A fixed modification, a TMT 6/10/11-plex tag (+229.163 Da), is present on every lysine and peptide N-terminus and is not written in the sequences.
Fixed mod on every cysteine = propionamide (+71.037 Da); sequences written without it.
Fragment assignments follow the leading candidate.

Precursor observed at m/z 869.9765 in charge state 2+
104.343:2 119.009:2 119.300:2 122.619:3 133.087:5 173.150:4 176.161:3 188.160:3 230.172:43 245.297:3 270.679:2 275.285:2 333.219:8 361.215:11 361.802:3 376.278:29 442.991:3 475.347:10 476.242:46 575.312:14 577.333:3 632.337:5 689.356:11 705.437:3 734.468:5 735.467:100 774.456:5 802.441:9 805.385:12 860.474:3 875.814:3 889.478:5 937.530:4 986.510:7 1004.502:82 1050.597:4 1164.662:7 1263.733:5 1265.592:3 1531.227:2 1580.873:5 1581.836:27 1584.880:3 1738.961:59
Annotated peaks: 376.278 [y1+ +K] | 475.347 [y2+ +V] | 735.467 [y4+ +PY] | 937.530 [y6+ +SD] | 1164.662 [y9+ +GGL] | 1263.733 [y10+ +V] | 361.215 [b1+ +M] | 476.242 [b2+ +D] | 575.312 [b3+ +V] | 632.337 [b4+ +G] | 689.356 [b5+ +G] | 802.441 [b6+ +L] | 889.478 [b7+ +S] | 1004.502 [b8+ +D] | 333.219 [a1+] | 1738.961 [prec+] | 230.172 [cleaved tag]
Suggested sequence: MDVGGLSDPYVK
Estimated probability: 99%
Could also be: none
Modifications: only the fixed ones; Molecular formula: C72[13C]8H129N15[15N]2O23S; Mass error: +0.4 ppm; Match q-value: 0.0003; Order not fixed by the main ion series: P9-Y10

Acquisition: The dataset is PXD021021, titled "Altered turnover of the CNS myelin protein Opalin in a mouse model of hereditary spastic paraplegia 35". The sample was taken from Mus musculus. Experimental condition: material: brain myelin; mixed conditions: wild type and FA2H knockout at 6, 13 and 17 months. The proteins had been digested by trypsin. The instrument in this experiment was LTQ Orbitrap Velos. Note that fragments of known charge are reported as if singly charged.